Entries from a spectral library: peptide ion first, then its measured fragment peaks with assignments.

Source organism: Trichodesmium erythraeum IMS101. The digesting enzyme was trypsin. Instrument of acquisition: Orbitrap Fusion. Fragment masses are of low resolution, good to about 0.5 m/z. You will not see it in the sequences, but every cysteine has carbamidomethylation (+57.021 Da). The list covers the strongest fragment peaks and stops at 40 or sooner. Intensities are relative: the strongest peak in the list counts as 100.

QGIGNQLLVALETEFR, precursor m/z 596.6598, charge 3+
Ion at 239.13, int. 28
Ion at 280.88, int. 28
Ion at 300.14, int. 52
Ion at 322.16, int. 66 y2
Ion at 354.98, int. 54
Ion at 355.96, int. 57 b4
Ion at 356.94, int. 58
Ion at 357.98, int. 26
Ion at 358.94, int. 28
Ion at 403.92, int. 31
Ion at 412.04, int. 25
Ion at 413.04, int. 26 b8++
Ion at 449.49, int. 28
Ion at 453.03, int. 27 b5-NH3 or b9-H2O++
Ion at 475.16, int. 32
Ion at 487.23, int. 42
Ion at 497.18, int. 28
Ion at 499.08, int. 29
Ion at 525.86, int. 31
Ion at 551.36, int. 25
Ion at 552.23, int. 36 y4
Ion at 561.00, int. 58
Ion at 564.21, int. 35
Ion at 571.26, int. 35
Ion at 580.26, int. 35
Ion at 581.22, int. 35
Ion at 599.14, int. 36
Ion at 602.15, int. 25
Ion at 681.21, int. 91 y5
Ion at 682.29, int. 31 y5 iso1
Ion at 693.14, int. 33
Ion at 694.24, int. 54
Ion at 711.38, int. 28 b7
Ion at 794.29, int. 100 y6
Ion at 807.26, int. 36 b15++
Ion at 824.33, int. 25 b8
Ion at 865.31, int. 44 y7
Ion at 866.37, int. 52
Ion at 964.48, int. 51 y8
Ion at 965.34, int. 29 y8 iso1
Certainty: very strong